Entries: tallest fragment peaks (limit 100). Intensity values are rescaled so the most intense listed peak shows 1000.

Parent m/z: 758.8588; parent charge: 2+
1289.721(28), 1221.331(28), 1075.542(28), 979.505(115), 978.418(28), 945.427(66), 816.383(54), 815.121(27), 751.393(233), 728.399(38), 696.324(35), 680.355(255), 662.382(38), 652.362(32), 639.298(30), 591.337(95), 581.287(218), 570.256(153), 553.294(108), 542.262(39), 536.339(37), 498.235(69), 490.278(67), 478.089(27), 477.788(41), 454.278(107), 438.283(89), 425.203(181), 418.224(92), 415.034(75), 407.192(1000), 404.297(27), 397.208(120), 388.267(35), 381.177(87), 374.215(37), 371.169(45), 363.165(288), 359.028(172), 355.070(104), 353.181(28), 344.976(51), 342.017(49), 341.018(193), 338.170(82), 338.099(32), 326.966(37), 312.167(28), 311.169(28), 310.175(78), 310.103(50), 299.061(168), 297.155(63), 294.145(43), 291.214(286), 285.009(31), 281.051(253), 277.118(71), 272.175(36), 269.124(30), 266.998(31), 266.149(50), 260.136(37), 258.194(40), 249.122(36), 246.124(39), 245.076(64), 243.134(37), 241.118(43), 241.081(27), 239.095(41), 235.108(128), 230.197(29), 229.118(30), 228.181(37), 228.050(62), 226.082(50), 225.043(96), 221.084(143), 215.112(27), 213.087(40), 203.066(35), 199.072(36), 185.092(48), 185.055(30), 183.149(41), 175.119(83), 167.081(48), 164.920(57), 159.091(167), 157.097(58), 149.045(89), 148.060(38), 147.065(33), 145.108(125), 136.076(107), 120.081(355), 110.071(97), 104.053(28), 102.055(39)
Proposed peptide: [iTRAQ4plex]-LC[Carbamidomethyl]YVALDFENE, probability 0.99
Elemental formula: C65[13C]3H101N14[15N]O22S | Calculated monoisotopic mass: 1515.7037 Da | Error: -0.5 ppm | Matched intensity: 22% | Termini: one end was not made by the enzyme
Labelled peaks: y1 148.06, b1 258.19, b2 418.22, b3 581.29, b4 680.36, b5 751.39, b7 979.51, y2-NH3 245.08, a1 230.20, a3 553.29, a4 652.36, imm E 102.06, imm F 120.08, imm Y 136.08, tag ion 145.11

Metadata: The sample material stems from Mus musculus. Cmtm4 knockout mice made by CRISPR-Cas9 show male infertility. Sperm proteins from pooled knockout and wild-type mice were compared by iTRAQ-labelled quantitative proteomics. Experimental condition: material: sperm; itraq mix: Cmtm4 knockout and wild type. Digestion was done with trypsin. The mass spectrometer used for acquisition was Q Exactive.